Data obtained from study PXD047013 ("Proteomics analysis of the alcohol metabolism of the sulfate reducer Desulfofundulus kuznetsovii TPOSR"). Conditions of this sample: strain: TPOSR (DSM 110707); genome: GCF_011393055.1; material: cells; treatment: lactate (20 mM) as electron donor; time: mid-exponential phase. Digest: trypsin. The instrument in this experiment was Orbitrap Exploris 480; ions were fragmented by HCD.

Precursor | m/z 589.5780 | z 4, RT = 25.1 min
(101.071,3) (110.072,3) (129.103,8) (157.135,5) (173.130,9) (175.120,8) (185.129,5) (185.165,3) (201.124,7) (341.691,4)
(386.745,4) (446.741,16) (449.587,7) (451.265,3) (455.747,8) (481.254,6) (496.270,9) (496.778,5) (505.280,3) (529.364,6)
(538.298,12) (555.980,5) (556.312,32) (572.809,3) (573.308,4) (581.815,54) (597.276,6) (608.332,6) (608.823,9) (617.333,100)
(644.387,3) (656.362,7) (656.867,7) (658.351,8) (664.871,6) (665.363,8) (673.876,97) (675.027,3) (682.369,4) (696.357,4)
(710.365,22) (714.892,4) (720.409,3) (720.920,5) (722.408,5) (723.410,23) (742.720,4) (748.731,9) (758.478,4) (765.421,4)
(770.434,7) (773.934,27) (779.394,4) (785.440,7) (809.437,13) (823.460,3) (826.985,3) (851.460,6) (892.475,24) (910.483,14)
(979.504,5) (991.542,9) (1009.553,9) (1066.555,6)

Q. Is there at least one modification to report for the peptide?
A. Yes, record oxidation on M3.

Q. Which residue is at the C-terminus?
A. R = arginine.

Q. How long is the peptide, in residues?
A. Its length is 22 residues.

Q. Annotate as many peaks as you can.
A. {"175.120": "y1 +R", "529.364": "y4 +VVR", "644.387": "y5 +D", "386.745": "y6^2 +K", "451.265": "y7^2 +E", "538.298": "y9^2 +SS", "581.815": "y10^2 +S", "617.333": "y11^2 +A", "673.876": "y12^2 +L", "449.587": "y12^3", "723.410": "y13^2 +V", "773.934": "y14^2 +T", "823.460": "y15^2 +V", "185.129": "b2 +IA", "710.365": "b7", "809.437": "b8 +V", "910.483": "b9 +T", "455.747": "b9^2", "1009.553": "b10 +V", "505.280": "b10^2", "572.809": "y10-18^2", "608.332": "y11-18^2", "608.823": "y11-17^2", "664.871": "y12-18^2", "665.363": "y12-17^2", "714.892": "y13-17^2", "765.421": "y14-17^2", "892.475": "b9-18", "446.741": "b9-18^2", "991.542": "b10-18", "496.270": "b10-18^2", "157.135": "a2", "682.369": "a7", "173.130": "int(VT-28)", "201.124": "int(VT)", "110.072": "H immonium", "573.308": "y10-18^2 isotope"}

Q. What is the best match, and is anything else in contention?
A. IAM(+15.99)HAGIVTVLASSSEKDVVRR
How sure: 99%
Alternatives: nothing close

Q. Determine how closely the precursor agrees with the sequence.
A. The m/z calculates to 589.5758, so the error is +3.8 ppm.

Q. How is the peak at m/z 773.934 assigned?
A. mz=773.934; ion=y14^2; description=the last 14 residues (TVLASSSEKDVVRR), charge 2+

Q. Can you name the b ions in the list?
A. b2, b7, b8, b9 and b10.

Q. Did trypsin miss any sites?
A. Number missed: 2, directly after K17 and R21.